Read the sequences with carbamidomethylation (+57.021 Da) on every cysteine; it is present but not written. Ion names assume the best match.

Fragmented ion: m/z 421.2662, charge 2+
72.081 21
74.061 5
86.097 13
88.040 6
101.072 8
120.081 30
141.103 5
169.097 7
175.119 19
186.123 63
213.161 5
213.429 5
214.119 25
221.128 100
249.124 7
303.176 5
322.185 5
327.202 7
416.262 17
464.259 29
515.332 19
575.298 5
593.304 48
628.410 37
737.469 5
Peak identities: 175.119 y1 +R, 303.176 y3 +GA, 416.262 y4 +I, 515.332 y5 +V, 628.410 y6 +L, 214.119 b2 +NV, 327.202 b3 +L, 186.123 a2, 213.161 internal VL, 72.081 immonium V, 86.097 immonium L/I
Proposed sequence: NVLVIGAR (confidence 99%)
Elemental formula: C37H68N12O10
Calculated mass: 840.5181 Da
Error: -0.3 ppm
Backbone bonds with an ion: 5 of 7
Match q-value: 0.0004
Precursor neutral mass: 840.518 Da

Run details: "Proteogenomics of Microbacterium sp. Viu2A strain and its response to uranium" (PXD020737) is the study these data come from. The analysed material came from Microbacterium sp. Sample conditions: strain: Viu2A. Proteins were digested with trypsin. Instrument | Q Exactive HF.